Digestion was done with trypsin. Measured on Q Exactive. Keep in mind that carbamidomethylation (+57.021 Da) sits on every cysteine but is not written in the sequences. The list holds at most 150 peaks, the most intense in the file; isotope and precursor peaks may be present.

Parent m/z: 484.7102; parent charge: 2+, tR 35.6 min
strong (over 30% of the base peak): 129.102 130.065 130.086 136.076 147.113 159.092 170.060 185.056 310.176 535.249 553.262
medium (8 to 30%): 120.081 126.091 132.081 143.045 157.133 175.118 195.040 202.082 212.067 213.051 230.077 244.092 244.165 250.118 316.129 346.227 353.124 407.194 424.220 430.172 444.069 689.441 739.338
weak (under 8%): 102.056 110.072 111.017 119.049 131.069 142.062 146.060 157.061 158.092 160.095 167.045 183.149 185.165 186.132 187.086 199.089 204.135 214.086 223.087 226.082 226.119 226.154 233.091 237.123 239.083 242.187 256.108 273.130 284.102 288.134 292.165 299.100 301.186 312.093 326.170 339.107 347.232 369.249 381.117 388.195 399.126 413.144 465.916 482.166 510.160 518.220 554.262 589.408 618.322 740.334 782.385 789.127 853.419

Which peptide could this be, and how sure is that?
DNWENYK [very strong, 99%]

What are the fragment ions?
136.076	imm. Y
159.092	imm. W
129.102	y1-H2O+
147.113	y1+
130.086	y1-NH3+
310.176	y2+
553.262	y4+
535.249	y4-H2O+
424.220	y3+
213.051	b2-NH3+
316.129	internal WE
230.077	b2+
244.092	internal EN
202.082	a2+
739.338	y5+
430.172	internal NWE
212.067	b2-H2O+
407.194	y3-NH3+
226.082	internal EN-H2O
160.095	imm. W iso1
102.056	imm. E
292.165	y2-H2O+
399.126	b3-NH3+
288.134	internal WE-CO
554.262	y4+ iso1

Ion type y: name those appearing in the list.
y1, y2, y3, y4 and y5.

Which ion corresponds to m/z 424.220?
You are looking at y3+ at m/z 424.220, which corresponds to the last 3 residues (NYK), charge 1+.

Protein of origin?
Glucose/galactose-binding lipoprotein (mglB, A0A0B7GVQ8, Treponema phagedenis), residues 300 to 306; the same sequence is also encoded elsewhere (other genes: 1).